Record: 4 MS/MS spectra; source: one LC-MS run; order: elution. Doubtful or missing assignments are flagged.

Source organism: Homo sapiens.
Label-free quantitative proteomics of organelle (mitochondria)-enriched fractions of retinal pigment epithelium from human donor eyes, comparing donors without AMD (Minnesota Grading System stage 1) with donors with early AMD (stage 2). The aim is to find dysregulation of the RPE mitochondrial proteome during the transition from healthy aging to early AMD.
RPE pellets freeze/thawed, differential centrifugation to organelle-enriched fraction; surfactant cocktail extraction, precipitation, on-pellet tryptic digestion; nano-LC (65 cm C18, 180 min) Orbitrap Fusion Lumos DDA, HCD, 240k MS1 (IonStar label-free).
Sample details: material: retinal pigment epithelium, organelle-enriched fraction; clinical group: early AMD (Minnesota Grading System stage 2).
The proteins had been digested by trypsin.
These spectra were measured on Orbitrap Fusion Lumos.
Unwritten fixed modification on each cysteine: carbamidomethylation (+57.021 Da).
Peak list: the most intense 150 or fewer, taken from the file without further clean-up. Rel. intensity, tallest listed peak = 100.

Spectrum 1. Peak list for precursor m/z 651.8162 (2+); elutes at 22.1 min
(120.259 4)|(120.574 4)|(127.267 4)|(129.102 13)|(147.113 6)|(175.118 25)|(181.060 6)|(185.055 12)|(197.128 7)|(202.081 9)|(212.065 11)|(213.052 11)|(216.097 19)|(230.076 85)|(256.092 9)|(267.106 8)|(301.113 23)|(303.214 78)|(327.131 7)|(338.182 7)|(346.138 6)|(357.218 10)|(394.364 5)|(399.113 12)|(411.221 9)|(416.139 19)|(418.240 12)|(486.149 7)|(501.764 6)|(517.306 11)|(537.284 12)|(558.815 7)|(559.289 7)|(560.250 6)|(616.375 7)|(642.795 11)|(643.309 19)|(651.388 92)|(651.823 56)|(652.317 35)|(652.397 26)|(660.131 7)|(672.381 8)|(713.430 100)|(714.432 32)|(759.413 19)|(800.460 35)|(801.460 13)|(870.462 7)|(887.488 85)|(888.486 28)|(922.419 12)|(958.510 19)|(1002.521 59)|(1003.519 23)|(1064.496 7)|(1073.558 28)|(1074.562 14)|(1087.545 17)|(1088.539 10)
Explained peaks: y1 at 175.118 | y4 at 559.289 | y5 at 672.381 | y6 at 759.413 | y8 at 958.510 | y9 at 1087.545 | b2 at 216.097 | b3-H2O at 327.131 | precursor-NH3^2+ at 643.309 | precursor^2+ at 651.823 | y9 M+1 at 1088.539
Peptide: SQEAQSLQQQR - more likely than not

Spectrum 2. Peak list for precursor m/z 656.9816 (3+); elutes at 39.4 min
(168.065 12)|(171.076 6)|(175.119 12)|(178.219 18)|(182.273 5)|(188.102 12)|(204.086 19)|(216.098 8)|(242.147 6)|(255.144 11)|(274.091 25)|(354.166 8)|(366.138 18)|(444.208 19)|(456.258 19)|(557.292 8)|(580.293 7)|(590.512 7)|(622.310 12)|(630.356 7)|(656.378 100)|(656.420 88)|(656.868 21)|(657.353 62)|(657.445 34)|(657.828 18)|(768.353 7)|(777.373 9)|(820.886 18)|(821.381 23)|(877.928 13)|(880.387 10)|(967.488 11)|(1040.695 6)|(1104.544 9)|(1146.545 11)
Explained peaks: y1 at 175.119 | y4 at 456.258 | y9 at 967.488 | y10 at 1104.544 | y15^2+ at 777.373 | y16^2+ at 820.886 | b2 at 216.098 | y2-NH3 at 255.144 | y15-H2O^2+ at 768.353 | a2 at 188.102 | y16^2+ M+1 at 821.381
Peptide: NTLSGFSSAHMGSHVPSPR - highly likely
Intensity explained: 21%

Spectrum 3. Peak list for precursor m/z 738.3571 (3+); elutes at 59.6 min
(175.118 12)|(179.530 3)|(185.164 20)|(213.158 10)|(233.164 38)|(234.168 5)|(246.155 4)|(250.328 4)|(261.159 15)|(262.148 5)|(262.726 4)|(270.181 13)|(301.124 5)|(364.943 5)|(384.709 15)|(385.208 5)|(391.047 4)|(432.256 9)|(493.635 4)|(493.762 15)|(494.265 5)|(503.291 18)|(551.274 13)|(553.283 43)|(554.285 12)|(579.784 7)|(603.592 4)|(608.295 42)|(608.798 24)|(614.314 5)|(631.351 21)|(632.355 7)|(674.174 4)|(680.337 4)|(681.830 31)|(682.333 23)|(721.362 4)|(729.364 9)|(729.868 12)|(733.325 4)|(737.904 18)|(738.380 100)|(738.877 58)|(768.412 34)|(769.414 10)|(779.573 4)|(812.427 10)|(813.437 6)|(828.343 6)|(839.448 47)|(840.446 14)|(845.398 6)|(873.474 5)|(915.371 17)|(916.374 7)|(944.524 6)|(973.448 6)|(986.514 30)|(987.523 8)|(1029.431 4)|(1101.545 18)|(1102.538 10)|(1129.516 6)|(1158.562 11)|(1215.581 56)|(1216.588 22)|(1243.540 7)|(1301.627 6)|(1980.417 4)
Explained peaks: y1 at 175.118 | y2 at 262.148 | y5 at 553.283 | y7 at 828.343 | y8 at 915.371 | y10 at 1129.516 | y11 at 1243.540 | b2 at 213.158 | b3 at 270.181 | a2 at 185.164 | y5 M+1 at 554.285 | y8 M+1 at 916.374
Peptide: IVGISSEGNLNTLSCDPGHSR - highly likely
Intensity explained: 15% | Source protein: Transmembrane protein 131 (TMEM131, Q92545) | Position in protein: 1174-1194

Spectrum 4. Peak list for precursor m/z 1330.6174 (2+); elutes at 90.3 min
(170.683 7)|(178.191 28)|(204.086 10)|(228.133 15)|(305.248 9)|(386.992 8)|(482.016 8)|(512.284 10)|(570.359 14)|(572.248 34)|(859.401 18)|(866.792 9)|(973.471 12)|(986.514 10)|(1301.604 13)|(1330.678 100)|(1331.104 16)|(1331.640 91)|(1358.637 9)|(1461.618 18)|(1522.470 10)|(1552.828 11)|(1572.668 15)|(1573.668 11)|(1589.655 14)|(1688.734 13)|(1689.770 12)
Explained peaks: y4 at 512.284 | y8 at 973.471 | y12 at 1301.604 | y13 at 1461.618 | y14 at 1589.655 | y15 at 1688.734 | b2 at 228.133 | b8 at 859.401 | y14-NH3 at 1572.668 | y14-NH3 M+1 at 1573.668
Peptide: INICGSVDIVQCGPSSAVCMHDLK - highly likely
Intensity explained: 26% | Source protein: Cation-independent mannose-6-phosphate receptor (IGF2R, P11717) | Position in protein: 66-89